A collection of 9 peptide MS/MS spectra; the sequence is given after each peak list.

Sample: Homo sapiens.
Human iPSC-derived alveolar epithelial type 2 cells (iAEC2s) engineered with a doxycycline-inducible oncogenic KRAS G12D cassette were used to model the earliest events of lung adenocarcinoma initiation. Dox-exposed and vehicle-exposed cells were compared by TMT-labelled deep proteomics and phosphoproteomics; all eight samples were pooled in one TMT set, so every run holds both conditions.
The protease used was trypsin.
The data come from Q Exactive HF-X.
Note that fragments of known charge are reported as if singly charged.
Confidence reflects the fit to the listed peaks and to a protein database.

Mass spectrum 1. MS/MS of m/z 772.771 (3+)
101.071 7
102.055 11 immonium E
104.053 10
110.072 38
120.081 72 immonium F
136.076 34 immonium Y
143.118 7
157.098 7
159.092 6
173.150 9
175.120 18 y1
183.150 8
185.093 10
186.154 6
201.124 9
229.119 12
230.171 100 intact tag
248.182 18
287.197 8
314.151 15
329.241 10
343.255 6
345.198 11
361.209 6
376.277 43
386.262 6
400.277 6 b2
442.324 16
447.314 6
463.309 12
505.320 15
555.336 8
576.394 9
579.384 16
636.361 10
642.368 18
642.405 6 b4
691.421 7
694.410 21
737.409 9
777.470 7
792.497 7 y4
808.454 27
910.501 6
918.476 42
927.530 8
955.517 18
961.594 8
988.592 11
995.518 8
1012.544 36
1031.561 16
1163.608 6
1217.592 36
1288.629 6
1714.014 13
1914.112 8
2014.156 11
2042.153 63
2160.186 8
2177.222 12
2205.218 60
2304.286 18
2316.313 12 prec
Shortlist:
#1 (+229.16)-GLLEESSFATLFPK(+229.16)YR (0.90)
Theoretical neutral mass: 2315.2931 Da

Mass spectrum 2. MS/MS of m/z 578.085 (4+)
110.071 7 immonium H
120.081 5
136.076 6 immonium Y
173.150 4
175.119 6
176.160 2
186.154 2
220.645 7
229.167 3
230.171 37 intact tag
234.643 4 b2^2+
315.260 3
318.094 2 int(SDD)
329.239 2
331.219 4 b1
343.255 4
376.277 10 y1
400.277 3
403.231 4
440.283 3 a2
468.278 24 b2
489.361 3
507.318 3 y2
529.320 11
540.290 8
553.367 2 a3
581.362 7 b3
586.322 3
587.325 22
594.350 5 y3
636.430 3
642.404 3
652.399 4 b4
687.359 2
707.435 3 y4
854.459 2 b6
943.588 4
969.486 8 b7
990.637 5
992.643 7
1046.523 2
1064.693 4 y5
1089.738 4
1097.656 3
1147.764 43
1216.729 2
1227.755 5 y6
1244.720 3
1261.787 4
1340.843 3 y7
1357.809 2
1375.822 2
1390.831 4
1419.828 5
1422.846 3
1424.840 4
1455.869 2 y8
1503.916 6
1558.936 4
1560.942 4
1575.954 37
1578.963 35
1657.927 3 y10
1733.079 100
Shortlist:
#1 (+229.16)-THLASDDLYK(+229.16)LSMK(+229.16) (0.99)
Theoretical neutral mass: 2308.3069 Da

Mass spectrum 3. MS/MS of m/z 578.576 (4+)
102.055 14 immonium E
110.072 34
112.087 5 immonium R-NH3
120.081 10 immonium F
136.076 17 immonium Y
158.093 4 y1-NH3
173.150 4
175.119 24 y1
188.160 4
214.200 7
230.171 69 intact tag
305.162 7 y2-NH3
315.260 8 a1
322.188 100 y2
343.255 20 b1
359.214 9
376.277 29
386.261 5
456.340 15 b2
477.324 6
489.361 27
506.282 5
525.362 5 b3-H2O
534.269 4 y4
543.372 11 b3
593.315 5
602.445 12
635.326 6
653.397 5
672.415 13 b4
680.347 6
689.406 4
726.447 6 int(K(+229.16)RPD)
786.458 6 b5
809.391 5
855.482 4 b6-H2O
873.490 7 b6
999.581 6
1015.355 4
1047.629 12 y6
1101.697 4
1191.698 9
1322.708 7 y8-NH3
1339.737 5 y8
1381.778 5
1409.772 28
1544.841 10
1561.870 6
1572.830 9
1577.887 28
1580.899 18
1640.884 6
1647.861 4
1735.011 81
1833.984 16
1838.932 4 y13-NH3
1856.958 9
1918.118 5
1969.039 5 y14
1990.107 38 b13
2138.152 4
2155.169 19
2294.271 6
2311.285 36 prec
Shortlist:
#1 (+229.16)-LISENSVYEK(+229.16)RPDFR (0.99)
Theoretical neutral mass: 2310.2738 Da

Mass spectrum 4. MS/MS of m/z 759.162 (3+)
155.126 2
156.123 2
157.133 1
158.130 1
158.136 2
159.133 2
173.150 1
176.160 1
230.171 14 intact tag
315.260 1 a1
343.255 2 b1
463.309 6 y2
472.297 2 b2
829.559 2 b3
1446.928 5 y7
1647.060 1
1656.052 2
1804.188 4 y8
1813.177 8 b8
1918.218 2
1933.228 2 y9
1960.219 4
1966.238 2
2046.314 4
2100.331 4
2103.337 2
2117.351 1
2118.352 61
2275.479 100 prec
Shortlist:
#1 (+229.16)-LEK(+229.16)PK(+229.16)GK(+229.16)DSK(+229.16) (0.90)
Theoretical neutral mass: 2274.4649 Da

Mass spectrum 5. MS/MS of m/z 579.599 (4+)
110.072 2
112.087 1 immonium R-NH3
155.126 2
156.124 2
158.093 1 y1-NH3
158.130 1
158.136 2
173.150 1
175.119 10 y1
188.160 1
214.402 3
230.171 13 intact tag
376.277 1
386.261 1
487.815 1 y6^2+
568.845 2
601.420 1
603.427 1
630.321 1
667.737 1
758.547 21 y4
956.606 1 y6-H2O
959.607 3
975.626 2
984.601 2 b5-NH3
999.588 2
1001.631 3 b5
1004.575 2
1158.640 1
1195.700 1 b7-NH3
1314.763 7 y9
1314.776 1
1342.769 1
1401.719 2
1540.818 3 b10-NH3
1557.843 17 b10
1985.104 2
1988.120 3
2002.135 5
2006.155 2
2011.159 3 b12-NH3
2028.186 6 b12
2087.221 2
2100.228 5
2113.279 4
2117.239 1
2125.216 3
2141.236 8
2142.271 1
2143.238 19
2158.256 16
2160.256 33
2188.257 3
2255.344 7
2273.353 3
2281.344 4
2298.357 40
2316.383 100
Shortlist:
#1 (+229.16)-K(+229.16)SNGRPNETDIK(+229.16)IR (0.90)
Theoretical neutral mass: 2314.3690 Da

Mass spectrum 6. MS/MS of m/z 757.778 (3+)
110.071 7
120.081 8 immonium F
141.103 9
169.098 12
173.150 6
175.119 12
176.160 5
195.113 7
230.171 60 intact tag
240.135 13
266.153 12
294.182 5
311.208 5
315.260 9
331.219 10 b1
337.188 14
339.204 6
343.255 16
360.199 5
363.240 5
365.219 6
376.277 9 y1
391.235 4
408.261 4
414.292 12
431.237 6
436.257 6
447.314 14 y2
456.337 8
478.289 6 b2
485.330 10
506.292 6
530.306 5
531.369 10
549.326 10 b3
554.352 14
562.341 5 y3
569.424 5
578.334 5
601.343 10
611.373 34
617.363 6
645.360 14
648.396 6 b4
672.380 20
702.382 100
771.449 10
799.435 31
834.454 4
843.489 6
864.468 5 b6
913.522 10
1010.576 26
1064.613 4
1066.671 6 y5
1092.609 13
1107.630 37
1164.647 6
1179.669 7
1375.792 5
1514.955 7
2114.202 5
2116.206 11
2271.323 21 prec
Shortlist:
#1 (+229.16)-TFAVTDELVFK(+229.16)DAK(+229.16) (0.90)
Theoretical neutral mass: 2270.3131 Da

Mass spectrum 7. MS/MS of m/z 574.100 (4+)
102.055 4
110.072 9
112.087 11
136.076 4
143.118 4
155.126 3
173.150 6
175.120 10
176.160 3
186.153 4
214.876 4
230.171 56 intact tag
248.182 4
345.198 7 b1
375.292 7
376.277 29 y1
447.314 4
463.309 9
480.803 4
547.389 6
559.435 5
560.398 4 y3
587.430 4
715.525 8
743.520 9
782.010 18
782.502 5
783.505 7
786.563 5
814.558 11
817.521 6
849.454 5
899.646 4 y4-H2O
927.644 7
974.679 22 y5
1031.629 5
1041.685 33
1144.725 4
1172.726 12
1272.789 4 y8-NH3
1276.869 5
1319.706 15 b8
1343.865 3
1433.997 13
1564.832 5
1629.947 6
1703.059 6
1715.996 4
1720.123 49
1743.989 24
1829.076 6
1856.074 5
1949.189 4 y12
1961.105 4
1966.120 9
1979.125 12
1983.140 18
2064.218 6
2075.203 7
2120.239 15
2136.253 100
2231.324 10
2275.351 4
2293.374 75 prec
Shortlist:
#1 (+229.16)-DMNGK(+229.16)SLDGK(+229.16)AIK(+229.16) (0.90)
Theoretical neutral mass: 2292.3647 Da

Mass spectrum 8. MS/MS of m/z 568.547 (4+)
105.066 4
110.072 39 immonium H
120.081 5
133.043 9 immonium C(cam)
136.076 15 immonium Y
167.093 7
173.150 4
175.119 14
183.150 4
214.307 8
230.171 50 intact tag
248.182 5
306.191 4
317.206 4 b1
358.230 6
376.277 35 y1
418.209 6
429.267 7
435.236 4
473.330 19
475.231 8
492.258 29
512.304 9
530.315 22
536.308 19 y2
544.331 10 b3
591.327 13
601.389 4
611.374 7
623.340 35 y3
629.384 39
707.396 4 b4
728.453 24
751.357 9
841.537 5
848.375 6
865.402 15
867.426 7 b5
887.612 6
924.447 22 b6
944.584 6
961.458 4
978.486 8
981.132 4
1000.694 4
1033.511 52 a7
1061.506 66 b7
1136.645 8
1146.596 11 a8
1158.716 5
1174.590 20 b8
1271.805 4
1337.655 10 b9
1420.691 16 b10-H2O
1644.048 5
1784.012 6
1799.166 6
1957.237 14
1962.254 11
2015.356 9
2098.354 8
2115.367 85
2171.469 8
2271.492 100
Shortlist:
#1 (+229.16)-SLNYC(+57.02)GHIYTPISC(+57.02)K(+229.16) (0.99)
Theoretical neutral mass: 2270.1593 Da

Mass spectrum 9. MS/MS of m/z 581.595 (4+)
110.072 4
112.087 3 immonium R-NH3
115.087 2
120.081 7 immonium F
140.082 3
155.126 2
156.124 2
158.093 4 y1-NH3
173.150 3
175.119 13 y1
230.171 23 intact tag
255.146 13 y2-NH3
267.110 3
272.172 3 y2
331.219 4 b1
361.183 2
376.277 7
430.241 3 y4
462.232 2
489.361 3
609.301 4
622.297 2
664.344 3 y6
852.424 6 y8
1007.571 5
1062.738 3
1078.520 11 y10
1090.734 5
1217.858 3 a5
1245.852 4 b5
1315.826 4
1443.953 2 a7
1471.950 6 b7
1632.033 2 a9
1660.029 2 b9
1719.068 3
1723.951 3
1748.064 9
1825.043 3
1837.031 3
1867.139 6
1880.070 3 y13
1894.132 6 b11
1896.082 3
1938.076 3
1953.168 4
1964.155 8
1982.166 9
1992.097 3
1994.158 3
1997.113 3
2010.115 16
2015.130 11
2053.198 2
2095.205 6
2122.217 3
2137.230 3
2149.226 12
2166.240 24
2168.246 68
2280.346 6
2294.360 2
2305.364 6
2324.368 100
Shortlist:
#1 (+229.16)-TISK(+229.16)K(+229.16)PESTSFSAPR (0.99)
Theoretical neutral mass: 2322.3516 Da